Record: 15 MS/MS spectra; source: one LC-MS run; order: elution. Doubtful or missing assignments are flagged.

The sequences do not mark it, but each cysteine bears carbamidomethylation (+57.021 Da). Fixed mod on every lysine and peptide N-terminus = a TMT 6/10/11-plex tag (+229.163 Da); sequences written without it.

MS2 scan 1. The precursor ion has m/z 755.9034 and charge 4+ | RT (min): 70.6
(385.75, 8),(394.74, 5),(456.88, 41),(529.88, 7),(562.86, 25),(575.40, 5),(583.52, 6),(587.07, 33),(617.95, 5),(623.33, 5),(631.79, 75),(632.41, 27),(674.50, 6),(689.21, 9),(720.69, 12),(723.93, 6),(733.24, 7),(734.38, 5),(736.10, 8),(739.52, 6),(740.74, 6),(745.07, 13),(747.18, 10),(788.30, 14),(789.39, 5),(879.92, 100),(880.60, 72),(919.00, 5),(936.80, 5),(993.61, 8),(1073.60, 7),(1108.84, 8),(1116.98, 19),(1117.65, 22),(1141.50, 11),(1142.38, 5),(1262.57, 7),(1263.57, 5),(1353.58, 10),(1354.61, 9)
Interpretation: TPCTVSCNIPVVSGKE[+14.0157]CEEIIR
P(correct): 0.15
Close rivals: TPCTVSCNIPVVSGKECE[+14.0157]EIIR (confidence 0.15); TPCTVSCNIPVVSGKECEE[+14.0157]IIR (confidence 0.10)
The fragments leave the site open.
Neutral mass: 3019.584 Da
What each peak is for the leading candidate: 587.07 (y13+++), 631.79 (b9++), 689.21 (b4), 720.69 (b11-H2O++), 745.07 (y17+++), 788.30 (b5), 789.39 (b5 isotope), 879.92 (y13++), 936.80 (y14++), 993.61 (y15++), 1073.60 (y16++), 1116.98 (y17++), 1262.57 (b9), 1263.57 (b9 isotope)

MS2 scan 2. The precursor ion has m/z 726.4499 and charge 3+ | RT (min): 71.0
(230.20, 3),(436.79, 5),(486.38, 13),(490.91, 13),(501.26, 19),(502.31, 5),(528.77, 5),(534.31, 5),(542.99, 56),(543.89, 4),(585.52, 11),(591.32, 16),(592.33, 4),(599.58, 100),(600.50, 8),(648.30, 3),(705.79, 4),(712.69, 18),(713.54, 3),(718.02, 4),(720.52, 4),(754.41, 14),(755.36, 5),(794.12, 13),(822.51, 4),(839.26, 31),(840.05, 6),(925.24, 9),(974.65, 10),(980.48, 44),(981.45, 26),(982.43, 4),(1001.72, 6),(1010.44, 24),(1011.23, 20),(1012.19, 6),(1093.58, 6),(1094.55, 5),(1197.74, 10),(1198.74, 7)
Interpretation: not identified
Neutral mass: 2176.328 Da

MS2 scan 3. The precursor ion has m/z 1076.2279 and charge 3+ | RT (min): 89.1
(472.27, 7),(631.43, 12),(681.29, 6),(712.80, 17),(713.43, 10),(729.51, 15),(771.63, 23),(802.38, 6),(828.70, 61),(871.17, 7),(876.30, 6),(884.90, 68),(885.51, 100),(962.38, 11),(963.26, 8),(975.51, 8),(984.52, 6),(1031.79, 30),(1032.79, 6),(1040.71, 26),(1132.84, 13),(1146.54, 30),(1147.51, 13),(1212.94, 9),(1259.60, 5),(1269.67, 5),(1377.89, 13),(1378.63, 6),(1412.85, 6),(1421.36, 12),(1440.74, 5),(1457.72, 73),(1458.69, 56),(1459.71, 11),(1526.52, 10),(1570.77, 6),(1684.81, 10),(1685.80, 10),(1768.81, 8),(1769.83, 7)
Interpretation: ADHQPLTEASYVNLPTIALCNTDSPLR selected as M+1
P(correct): 0.85
Chemical formula: C137[13C]4H226N37[15N]O46S
Neutral mass: 3225.662 Da (M+1 peak)
Stretches of unproven order: A1-Q4, P5-V12, P15-T16, A18-L19, T22-D23, P25-L26
What each peak is: 472.27 (y4), 631.43 (b10-H2O++), 681.29 (b4), 712.80 (b11-H2O++), 729.51 (y13++), 771.63 (b12++), 802.38 (y7), 828.70 (b13++), 884.90 (b14++), 962.38 (y8), 963.26 (y8 isotope), 1031.79 (b17-H2O++), 1040.71 (b17++), 1132.84 (b19++), 1146.54 (y10), 1147.51 (y10 isotope), 1212.94 (b20++), 1259.60 (y11), 1269.67 (b21++), 1377.89 (b23++), 1421.36 (b24++), 1440.74 (y13-NH3), 1457.72 (y13), 1458.69 (y13 isotope), 1526.52 (b26++), 1570.77 (y14), 1684.81 (y15), 1685.80 (y15 isotope), 1768.81 (b14), 1769.83 (b14 isotope)

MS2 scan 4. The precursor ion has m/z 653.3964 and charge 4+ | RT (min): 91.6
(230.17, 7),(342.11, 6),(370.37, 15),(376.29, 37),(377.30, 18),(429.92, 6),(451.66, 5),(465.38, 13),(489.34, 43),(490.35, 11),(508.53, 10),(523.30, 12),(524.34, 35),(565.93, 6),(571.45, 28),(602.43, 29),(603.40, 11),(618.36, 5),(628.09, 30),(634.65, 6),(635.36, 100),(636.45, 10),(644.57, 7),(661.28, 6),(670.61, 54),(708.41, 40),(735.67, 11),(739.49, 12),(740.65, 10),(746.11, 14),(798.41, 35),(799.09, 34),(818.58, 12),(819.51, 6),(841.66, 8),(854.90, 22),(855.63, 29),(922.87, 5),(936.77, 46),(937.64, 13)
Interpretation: no confident match
Neutral mass: 2609.556 Da

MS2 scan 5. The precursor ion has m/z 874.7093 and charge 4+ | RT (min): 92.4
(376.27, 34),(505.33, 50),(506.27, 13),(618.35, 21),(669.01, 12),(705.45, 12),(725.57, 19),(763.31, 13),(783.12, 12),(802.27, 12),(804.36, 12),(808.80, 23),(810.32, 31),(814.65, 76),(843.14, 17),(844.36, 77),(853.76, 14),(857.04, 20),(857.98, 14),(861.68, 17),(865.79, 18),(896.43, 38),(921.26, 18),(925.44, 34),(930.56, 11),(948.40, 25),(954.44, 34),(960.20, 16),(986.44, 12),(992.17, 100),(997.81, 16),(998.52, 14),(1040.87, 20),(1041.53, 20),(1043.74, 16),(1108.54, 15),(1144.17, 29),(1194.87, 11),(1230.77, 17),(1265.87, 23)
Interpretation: EKLCYVALDFEQ[+0.9840]EMATAASSSSLEK
P(correct): 0.70
Neutral mass: 3494.808 Da
What each peak is: 376.27 (y1), 505.33 (y2), 506.27 (y2 isotope), 618.35 (y3), 705.45 (y4), 1108.54 (y9 or b14++), 1144.17 (b15++), 1194.87 (b16++), 1265.87 (b18++)

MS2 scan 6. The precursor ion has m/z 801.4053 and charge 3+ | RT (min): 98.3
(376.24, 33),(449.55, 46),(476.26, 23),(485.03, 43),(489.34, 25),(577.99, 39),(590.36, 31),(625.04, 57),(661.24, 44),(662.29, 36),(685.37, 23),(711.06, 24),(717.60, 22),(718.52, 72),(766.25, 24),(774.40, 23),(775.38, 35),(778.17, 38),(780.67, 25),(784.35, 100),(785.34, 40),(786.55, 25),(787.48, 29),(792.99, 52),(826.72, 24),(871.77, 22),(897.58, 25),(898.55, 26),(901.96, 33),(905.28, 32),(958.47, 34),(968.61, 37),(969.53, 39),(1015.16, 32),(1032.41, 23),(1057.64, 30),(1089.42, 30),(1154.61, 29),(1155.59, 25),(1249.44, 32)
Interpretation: DLGGIVLANACGPCIGQ[+0.9840]WDR
P(correct): 0.70
Close rivals: DLGGIVLAN[+0.9840]ACGPCIGQWDR (confidence 0.10)
The fragments leave the site open.
Neutral mass: 2401.194 Da
What each peak is for the leading candidate: 476.26 (y3), 625.04 (y10++), 661.24 (y11++), 662.29 (y5), 685.37 (b5), 717.60 (y12++), 775.38 (y6), 784.35 (b6), 785.34 (b6 isotope), 897.58 (b7), 968.61 (b8), 1032.41 (y8), 1089.42 (y9), 1249.44 (y10)

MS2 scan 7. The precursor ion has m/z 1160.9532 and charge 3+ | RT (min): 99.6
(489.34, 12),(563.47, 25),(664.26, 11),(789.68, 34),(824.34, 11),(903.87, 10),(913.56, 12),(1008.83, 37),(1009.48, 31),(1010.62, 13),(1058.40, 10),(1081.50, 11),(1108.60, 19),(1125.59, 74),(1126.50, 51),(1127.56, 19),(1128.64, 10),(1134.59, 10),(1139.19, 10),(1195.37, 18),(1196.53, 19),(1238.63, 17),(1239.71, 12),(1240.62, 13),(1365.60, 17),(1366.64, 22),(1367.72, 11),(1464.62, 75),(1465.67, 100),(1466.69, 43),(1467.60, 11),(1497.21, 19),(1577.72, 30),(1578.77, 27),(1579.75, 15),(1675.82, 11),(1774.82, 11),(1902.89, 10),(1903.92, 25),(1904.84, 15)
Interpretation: YASICQQN[+0.9840]GIVPIVEPEILPDGDHDLK selected as M+1
P(correct): 0.35
Close rivals: YASICQQ[+0.9840]N[+0.9840]GIVPIVEPEILPDGDHDLK (confidence 0.25); YASICQ[+0.9840]QN[+0.9840]GIVPIVEPEILPDGDHDLK (confidence 0.20); YASICQQ[+0.9840]NGIVPIVEPEILPDGDHDLK selected as M+1 (confidence 0.10)
Neutral mass: 3479.838 Da (M+1 peak)
What each peak is for the leading candidate: 489.34 (y2), 563.47 (y8++), 664.26 (b4), 789.68 (y12++), 824.34 (b5), 903.87 (y14++), 913.56 (y6), 1008.83 (y16++), 1058.40 (y17++), 1125.59 (y8), 1126.50 (y8 isotope), 1134.59 (y19-NH3++ or y19-H2O++), 1195.37 (b8), 1238.63 (y9), 1239.71 (y9 isotope), 1365.60 (b10), 1464.62 (b11), 1465.67 (y24++), 1577.72 (y12), 1578.77 (y12 isotope), 1902.89 (b15)

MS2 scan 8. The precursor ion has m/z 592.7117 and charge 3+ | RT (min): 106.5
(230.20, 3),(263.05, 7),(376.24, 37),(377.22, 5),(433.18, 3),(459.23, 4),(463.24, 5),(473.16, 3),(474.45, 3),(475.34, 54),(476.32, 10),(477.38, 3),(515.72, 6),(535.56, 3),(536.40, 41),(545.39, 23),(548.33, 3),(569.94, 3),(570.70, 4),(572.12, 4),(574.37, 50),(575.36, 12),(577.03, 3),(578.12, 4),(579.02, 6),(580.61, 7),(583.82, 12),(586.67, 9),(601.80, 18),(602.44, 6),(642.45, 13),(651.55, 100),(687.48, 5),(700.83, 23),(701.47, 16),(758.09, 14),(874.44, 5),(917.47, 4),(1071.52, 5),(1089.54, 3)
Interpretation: VFIGN[+0.9840]LNTLVVK
P(correct): 0.85
Close rivals: VFIGNLN[+0.9840]TLVVK (confidence 0.10)
The fragments leave the site open.
Chemical formula: C78[13C]8H144N16[15N]2O21
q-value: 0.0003
Neutral mass: 1775.113 Da
Stretches of unproven order: V1-L6, N7-T8
What each peak is for the leading candidate: 376.24 (y1), 377.22 (y1 isotope), 475.34 (y2), 536.40 (b8-H2O++), 545.39 (b8++), 574.37 (y3), 575.36 (y3 isotope), 586.67 (precursor-H2O+++), 601.80 (b9++), 651.55 (b10++), 687.48 (y4), 700.83 (b11++), 874.44 (b6), 1071.52 (b8-H2O), 1089.54 (b8)

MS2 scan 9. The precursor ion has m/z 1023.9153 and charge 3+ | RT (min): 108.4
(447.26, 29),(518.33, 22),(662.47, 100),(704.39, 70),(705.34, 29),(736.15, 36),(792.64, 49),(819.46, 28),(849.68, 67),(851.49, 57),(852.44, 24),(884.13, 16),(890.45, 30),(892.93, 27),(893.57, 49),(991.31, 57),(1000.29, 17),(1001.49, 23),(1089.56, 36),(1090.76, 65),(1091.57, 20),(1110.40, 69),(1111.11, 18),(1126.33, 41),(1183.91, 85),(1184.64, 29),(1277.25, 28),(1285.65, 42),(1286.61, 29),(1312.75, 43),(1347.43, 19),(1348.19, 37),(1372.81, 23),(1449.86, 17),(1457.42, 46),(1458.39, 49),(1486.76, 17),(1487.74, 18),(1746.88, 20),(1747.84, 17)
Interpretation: FLFVDKN[+0.9840]FINSPVAQADWAAK
P(correct): 0.95
Chemical formula: C137[13C]12H224N29[15N]3O37
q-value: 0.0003
Source protein: Myosin-11 (MYH11, P35749)
Residues: 13-33
Neutral mass: 3068.724 Da
Stretches of unproven order: L2-D5, K6-N7, P12-V13, A14-Q15
What each peak is: 447.26 (y2), 518.33 (y3), 662.47 (b7++), 704.39 (y4), 705.34 (y4 isotope), 736.15 (b8++), 792.64 (b9++), 819.46 (y5), 849.68 (b10++), 851.49 (b5), 852.44 (b5 isotope), 884.13 (b11-H2O++), 890.45 (y6), 892.93 (b11++), 991.31 (b13++), 1001.49 (y7-NH3), 1089.56 (y8), 1090.76 (b15++), 1110.40 (y16++), 1126.33 (b16++), 1183.91 (b17++), 1285.65 (y10), 1286.61 (y10 isotope), 1347.43 (y20++), 1348.19 (b20++), 1372.81 (y11), 1486.76 (y12), 1487.74 (y12 isotope), 1746.88 (y14), 1747.84 (y14 isotope)

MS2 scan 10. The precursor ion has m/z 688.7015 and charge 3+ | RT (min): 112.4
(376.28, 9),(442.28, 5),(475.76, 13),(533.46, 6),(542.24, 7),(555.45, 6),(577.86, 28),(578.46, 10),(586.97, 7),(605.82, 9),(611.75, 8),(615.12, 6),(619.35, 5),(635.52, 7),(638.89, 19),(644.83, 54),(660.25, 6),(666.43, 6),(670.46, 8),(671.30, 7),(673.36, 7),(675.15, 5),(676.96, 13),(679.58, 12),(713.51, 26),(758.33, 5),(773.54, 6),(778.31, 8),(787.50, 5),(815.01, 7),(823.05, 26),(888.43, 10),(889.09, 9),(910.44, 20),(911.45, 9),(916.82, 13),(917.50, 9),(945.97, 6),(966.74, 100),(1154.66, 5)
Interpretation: VIISAPSADAPM[+15.9949]FVMGVN
P(correct): 0.60
Close rivals: VIISAPSADAP[+15.9949]MFVMGVN (confidence 0.25)
The fragments leave the site open.
Source protein: Glyceraldehyde-3-phosphate dehydrogenase (GAPDH, P04406)
Residues: 119-136
Neutral mass: 2063.083 Da
What each peak is for the leading candidate: 442.28 (b2), 533.46 (b9-H2O++), 542.24 (b9++), 555.45 (b3), 577.86 (b10++), 666.43 (y6), 713.51 (b5), 773.54 (b13++), 823.05 (b14++), 888.43 (b15++), 910.44 (y8), 911.45 (y8 isotope), 916.82 (b16++), 966.74 (b17++), 1154.66 (b10)

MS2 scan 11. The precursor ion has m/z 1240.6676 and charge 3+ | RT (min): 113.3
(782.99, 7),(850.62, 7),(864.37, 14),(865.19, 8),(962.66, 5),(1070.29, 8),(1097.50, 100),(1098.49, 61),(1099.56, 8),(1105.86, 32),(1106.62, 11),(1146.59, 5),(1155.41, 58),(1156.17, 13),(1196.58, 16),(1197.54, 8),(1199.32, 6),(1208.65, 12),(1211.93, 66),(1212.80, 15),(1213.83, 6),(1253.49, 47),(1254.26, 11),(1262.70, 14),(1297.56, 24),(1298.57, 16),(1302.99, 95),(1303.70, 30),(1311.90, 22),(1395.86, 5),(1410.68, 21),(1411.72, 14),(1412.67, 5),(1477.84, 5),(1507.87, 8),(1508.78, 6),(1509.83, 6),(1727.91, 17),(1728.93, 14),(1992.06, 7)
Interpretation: MKEIAEAYLGYPVTNAVITVPAYFNDSQR selected as M+1
P(correct): 0.85
Chemical formula: C164[13C]8H266N38[15N]2O49S
Source protein: Heat shock 70 kDa protein 1A (HSPA1A, P0DMV8)
Residues: 127-155
Neutral mass: 3718.981 Da (M+1 peak)
Stretches of unproven order: M1-L9, P12-V13, T14-N15, P21-A22, Y23-R29
What each peak is: 782.99 (b10++), 864.37 (b11++), 962.66 (b13++), 1070.29 (b15++), 1097.50 (y9), 1098.49 (y9 isotope), 1105.86 (b16++), 1155.41 (b17++), 1196.58 (y10), 1197.54 (y10 isotope), 1211.93 (b18++), 1297.56 (y11), 1298.57 (y11 isotope), 1302.99 (b20-H2O++), 1311.90 (b20++), 1395.86 (b22++), 1410.68 (y12), 1411.72 (y12 isotope), 1507.87 (b9), 1508.78 (b9 isotope), 1509.83 (y13), 1727.91 (b11), 1728.93 (b11 isotope), 1992.06 (y18)

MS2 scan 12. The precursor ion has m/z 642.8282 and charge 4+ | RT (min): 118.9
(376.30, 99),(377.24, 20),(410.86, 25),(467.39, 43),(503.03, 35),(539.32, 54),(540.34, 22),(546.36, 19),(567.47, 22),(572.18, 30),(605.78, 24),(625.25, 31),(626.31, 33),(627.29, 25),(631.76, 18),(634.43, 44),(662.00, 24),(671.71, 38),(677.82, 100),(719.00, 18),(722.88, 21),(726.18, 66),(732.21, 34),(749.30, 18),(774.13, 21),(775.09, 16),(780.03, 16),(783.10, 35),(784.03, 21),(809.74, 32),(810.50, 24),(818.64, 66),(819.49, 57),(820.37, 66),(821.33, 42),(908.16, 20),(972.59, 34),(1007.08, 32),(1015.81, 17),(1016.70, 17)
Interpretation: AAFDDAIAELDTLSEESYK with a sodium ion in place of a proton (+21.982 Da) (unlocalised)
P(correct): 0.90
Source protein: 14-3-3 protein epsilon (YWHAE, P62258)
Residues: 197-215
Neutral mass: 2567.284 Da
What each peak is: 376.30 (y1), 377.24 (y1 isotope), 410.86 (b6++), 539.32 (y2), 540.34 (y2 isotope), 567.47 (b9++), 626.31 (y3), 634.43 (b4), 662.00 (y9++), 722.88 (b12-H2O++), 732.21 (b12++), 749.30 (b5), 783.10 (y11++), 818.64 (y12++), 820.37 (b6), 821.33 (b6 isotope), 1015.81 (b17++), 1016.70 (y16-H2O++)

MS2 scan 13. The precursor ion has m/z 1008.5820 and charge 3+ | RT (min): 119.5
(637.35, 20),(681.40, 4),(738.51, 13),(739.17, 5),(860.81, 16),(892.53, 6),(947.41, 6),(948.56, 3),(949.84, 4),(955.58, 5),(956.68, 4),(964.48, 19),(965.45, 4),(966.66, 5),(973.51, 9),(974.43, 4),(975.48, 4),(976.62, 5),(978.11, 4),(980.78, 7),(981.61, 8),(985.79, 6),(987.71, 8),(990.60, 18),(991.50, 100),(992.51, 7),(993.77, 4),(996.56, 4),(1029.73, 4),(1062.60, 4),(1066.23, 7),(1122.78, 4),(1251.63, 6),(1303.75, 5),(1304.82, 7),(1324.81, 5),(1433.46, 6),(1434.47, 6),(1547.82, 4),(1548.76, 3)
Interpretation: AIEALKEFN[+0.9840]EDGALAVLQQFK selected as M+1
P(correct): 0.40
Neutral mass: 3022.724 Da (M+1 peak)
What each peak is: 738.51 (b9++), 860.81 (b11++), 892.53 (y5), 973.51 (y6-H2O), 974.43 (y6-H2O isotope), 991.50 (y6), 992.51 (y6 isotope), 1062.60 (y7), 1066.23 (b16++), 1122.78 (b17++), 1303.75 (y10), 1547.82 (y12), 1548.76 (y12 isotope)

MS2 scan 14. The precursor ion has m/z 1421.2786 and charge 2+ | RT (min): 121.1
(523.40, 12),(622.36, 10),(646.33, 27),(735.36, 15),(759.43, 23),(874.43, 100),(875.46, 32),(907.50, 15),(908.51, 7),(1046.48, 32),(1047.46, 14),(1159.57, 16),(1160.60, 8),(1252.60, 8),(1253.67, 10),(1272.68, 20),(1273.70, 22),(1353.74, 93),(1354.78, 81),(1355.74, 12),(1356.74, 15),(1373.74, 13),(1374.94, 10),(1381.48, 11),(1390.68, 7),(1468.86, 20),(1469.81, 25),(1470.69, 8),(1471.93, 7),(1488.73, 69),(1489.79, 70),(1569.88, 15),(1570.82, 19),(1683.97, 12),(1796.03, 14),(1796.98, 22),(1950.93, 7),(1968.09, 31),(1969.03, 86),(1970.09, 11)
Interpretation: SVTELN[+0.9840]GDIITN[+0.9840]TMTLGDIVFK
P(correct): 0.99
Chemical formula: C120[13C]8H211N25[15N]2O42S
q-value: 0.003
Neutral mass: 2840.543 Da
Stretches of unproven order: S1-E4, G7-D8, M14-L16, G17-I19, F21-K22
What each peak is: 523.40 (y2), 622.36 (y3), 646.33 (b4), 735.36 (y4 or y11++), 759.43 (b5), 874.43 (b6), 875.46 (b6 isotope), 907.50 (y6), 908.51 (y6 isotope), 1046.48 (b8), 1047.46 (b8 isotope), 1159.57 (b9), 1160.60 (b9 isotope), 1252.60 (y9), 1272.68 (b10), 1353.74 (y10), 1354.78 (y10 isotope), 1356.74 (b11-NH3), 1373.74 (b11), 1374.94 (b11 isotope), 1468.86 (y11), 1488.73 (b12), 1489.79 (b12 isotope), 1569.88 (y12), 1796.03 (y14), 1950.93 (y16-NH3), 1968.09 (y16)

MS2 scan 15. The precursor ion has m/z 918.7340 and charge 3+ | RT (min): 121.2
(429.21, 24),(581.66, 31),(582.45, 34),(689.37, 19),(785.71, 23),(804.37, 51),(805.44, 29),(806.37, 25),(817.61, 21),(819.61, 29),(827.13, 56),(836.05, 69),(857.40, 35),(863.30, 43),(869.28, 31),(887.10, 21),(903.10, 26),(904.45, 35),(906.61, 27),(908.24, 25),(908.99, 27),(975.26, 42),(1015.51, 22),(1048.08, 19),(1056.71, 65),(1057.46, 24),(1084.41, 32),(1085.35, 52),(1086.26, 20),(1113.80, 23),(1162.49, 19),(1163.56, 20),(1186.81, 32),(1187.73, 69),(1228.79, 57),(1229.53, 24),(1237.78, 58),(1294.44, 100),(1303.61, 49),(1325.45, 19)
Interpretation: AQPYDPNFYDETYDYGGFTMM
P(correct): 0.90
Chemical formula: C123[13C]4H169N24[15N]O40S2
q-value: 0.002
Source protein: Heterogeneous nuclear ribonucleoprotein K (HNRNPK, P61978)
Residues: 222-242
Neutral mass: 2753.180 Da
Cleavage: one end was not made by the enzyme
Stretches of unproven order: A1-Q2, P3-Y4, P6-N7, D10-E11, Y13-D14
What each peak is: 429.21 (b2), 689.37 (b4), 785.71 (b11++), 804.37 (b5), 805.44 (b5 isotope), 827.13 (b12-H2O++), 836.05 (b12++), 975.26 (b14++), 1015.51 (b7), 1056.71 (b15++), 1084.41 (y9), 1085.35 (b16++), 1113.80 (b17++), 1162.49 (b8), 1186.81 (b18++), 1228.79 (b19-H2O++), 1237.78 (b19++), 1325.45 (b9)

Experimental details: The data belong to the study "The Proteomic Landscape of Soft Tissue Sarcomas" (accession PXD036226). The sample was sourced from Homo sapiens. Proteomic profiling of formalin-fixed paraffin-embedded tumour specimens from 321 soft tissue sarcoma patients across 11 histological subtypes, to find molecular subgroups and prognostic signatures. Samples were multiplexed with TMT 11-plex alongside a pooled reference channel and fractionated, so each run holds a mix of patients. The sample: material: formalin-fixed paraffin-embedded tumour tissue; clinical group: soft tissue sarcoma; mixed: 10 sarcoma patient samples plus pooled reference; fraction: high-pH fraction 05. The digesting enzyme was trypsin. The instrument in this experiment was Orbitrap Fusion Lumos; ions were fragmented by CID. Fragment tolerance: 0.5 m/z.